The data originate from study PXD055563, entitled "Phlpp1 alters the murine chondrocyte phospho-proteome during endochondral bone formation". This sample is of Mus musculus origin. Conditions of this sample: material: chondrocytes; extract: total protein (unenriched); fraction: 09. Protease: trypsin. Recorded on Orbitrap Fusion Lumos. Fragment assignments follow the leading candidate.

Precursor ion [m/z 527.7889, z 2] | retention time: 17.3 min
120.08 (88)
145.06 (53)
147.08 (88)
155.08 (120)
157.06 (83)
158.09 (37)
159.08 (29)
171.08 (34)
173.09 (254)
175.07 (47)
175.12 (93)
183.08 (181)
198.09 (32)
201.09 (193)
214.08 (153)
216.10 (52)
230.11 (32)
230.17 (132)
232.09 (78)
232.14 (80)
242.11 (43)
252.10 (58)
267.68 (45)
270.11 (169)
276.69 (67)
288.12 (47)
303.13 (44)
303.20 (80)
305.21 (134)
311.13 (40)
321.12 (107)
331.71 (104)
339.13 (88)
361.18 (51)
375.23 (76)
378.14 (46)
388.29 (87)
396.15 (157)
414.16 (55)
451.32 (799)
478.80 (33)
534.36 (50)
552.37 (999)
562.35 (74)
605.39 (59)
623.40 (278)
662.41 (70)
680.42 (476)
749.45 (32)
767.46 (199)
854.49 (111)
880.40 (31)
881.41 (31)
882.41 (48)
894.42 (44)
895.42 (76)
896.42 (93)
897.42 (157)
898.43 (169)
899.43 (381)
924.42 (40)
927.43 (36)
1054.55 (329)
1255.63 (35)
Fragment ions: y1 +K(tmtpro) 451.32, y2 +T 552.37, y3 +A 623.40, y4 +G 680.42, y5 +S 767.46, y6 +S 854.49, b2 +EA 201.09, b3 +S 288.12, y2-H2O 534.36, y3-H2O 605.39, y4-H2O 662.41, y4-H2O^2 331.71, y5-H2O 749.45, y5-H2O^2 375.23, b2-H2O 183.08, b3-H2O 270.11, b5-H2O 414.16, a2 173.09, SG internal 145.06, SS-CO internal 147.08, SS-H2O internal 157.06, AS internal 159.08, SS internal 175.07, SGA-H2O internal 198.09, SSG-H2O internal 214.08, SGA internal 216.10, GAT internal 230.11, SSG internal 232.09, ASSG internal 303.13, intact tag 305.21
Best match: EASSGATK(tmtpro) [secure]
Intensity explained: 62%
Cleavages seen: 6 of 7
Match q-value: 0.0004
From protein: Collagen alpha-1(VI) chain (Col6a1, Q04857)
Protein's organism: Mus musculus